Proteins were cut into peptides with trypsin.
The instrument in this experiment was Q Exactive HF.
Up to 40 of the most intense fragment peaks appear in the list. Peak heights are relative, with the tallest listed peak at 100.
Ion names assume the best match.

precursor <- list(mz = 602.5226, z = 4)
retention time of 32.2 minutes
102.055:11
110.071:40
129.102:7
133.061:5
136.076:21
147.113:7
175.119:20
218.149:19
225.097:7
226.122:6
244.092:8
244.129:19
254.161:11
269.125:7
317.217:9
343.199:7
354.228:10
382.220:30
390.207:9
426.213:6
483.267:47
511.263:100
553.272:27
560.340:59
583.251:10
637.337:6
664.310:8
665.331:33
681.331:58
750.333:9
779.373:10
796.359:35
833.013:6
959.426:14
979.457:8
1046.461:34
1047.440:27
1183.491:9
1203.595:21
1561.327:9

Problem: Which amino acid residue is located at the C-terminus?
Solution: Arginine [R].

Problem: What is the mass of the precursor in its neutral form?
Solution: Take the m/z, subtract 1.00728, multiply what remains by 4, and you get 2406.061 Da.

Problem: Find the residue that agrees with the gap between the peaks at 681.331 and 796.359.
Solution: Subtraction gives 115.028, which matches the residue mass of asparagine (N) with deamidation (115.027).

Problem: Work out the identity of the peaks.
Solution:
175.119 y1 +R
390.207 y3 +SQ
553.272 y4 +Y
681.331 y5 +Q
796.359 y6 +N[Deamidated]
959.426 y7 +Y
1046.461 y8 +S
1183.491 y9 +H
750.333 y13++
254.161 b2 +RP
382.220 b4 +GA
511.263 b5 +E
665.331 b7 +PG
779.373 b8 +N
664.310 y5-NH3
583.251 y9-H2O++
354.228 a4
483.267 a5
225.097 HS internal
244.092 NE internal
269.125 PGN internal
102.055 E immonium
110.071 H immonium
136.076 Y immonium

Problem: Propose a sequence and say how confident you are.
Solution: RPGAEPGNEGSTAHSYN[Deamidated]QYSQR [firm, 98%]

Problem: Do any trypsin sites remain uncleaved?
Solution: No site was missed.

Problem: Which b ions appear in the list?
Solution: b2, b4, b5, b7 and b8.

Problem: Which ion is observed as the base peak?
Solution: Identity of m/z 511.263: b5 - the first 5 residues (RPGAE), charge 1+.

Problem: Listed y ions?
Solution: y1, y3, y4, y5, y6, y7, y8, y9 and y13.